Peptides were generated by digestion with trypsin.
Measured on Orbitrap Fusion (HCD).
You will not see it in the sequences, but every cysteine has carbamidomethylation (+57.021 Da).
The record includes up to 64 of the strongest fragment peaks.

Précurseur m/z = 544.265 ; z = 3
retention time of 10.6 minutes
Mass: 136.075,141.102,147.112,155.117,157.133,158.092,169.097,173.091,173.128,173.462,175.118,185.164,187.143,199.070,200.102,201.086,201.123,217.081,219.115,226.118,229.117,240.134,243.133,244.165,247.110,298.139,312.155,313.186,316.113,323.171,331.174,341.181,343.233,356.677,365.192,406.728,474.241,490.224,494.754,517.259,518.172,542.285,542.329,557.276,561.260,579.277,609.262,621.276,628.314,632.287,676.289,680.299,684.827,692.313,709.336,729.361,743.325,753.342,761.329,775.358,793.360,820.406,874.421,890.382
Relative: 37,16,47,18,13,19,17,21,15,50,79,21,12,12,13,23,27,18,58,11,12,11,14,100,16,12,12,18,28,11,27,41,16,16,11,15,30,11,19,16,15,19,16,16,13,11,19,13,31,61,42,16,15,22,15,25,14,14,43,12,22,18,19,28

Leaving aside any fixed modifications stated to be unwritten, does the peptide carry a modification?
Yes - oxidation on M1 and oxidation on M10.

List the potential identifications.
M[Oxidation]VVQHNLTAM[Oxidation]NANR
Confidence: 90%
Other contenders: M[Oxidation]VVQHNLTAMNSNR - 10%
The evidence is split between these peptides.

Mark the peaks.
175.12: y1
621.28: y5
692.31: y6
793.36: y7
247.11: b2
474.24: b4
579.28: b10++
158.09: y1-NH3
557.28: y5-CH4SO
628.31: y6-CH4SO
729.36: y7-CH4SO
820.41: b7-H2O
219.12: a2
365.19: int. VQH